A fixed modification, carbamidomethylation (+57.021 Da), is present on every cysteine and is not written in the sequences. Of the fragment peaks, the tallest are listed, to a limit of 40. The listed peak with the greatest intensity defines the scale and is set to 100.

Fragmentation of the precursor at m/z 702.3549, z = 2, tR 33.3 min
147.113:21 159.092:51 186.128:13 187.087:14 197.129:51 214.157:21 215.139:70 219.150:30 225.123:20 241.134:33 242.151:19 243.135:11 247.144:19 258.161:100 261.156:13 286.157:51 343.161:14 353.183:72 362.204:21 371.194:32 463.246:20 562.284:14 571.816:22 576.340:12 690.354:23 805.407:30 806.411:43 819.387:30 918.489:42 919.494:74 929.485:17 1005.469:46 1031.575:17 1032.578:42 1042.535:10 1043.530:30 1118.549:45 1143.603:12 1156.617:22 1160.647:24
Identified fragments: 147.11: y1 | 261.16: y2 | 562.28: y5 | 819.39: y7 | 1005.47: y8 | 1118.55: y9 | 286.16: b2 | 258.16: a2 | 159.09: Imm-W
Top candidate: WVIWEQVSDNK
Probability correct: 99%
Competing matches: -
Calculated monoisotopic mass: 1402.6881 Da
Intensity explained: 30%
Cleavages seen: 6 of 10
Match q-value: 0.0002
Measured neutral mass: 1402.695 Da
Cleavage: one end was not made by the enzyme

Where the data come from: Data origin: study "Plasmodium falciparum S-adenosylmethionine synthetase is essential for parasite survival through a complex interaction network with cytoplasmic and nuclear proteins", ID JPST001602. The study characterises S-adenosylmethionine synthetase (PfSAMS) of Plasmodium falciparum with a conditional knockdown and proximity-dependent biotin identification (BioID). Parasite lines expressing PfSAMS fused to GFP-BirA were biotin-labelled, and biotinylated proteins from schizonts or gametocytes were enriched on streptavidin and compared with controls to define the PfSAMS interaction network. Sample details: organism: Plasmodium falciparum; strain: NF54; extract: streptavidin pull-down of biotinylated proteins; method: nanoLC-MS/MS Orbitrap Exploris 480 DDA positive mode. The proteins had been digested by trypsin. For these spectra the fragmentation method was HCD.